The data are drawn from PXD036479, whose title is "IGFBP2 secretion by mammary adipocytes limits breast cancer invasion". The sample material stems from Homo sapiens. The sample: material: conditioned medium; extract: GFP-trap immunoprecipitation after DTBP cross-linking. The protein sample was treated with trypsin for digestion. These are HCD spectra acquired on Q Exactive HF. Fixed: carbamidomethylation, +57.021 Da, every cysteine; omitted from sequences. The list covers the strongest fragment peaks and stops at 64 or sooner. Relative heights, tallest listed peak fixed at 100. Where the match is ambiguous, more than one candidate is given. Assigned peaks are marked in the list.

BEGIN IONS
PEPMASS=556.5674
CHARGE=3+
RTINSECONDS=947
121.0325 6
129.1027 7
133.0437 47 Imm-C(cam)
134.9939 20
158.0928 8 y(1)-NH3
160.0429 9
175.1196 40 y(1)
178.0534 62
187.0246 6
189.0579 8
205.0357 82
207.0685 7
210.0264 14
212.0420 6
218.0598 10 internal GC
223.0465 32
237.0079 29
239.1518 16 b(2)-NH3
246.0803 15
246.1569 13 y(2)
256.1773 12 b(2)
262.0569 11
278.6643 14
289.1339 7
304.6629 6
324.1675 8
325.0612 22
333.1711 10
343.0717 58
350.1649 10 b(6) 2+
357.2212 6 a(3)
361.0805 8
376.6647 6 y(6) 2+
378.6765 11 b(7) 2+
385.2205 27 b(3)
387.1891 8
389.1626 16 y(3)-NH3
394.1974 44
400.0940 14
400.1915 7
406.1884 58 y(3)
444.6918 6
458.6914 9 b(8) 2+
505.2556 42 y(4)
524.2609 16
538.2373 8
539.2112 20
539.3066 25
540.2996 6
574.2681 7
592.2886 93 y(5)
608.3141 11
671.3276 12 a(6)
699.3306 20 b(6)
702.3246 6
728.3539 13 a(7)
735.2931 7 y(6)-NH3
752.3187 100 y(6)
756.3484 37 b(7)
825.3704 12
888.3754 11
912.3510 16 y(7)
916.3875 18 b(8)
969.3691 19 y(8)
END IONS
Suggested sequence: VREPGCGCCSVCAR
Estimated confidence: very strong
Chemical formula: C62H106N24O22S4 | Matched intensity: 51% | Backbone bonds with an ion: 10 of 13 | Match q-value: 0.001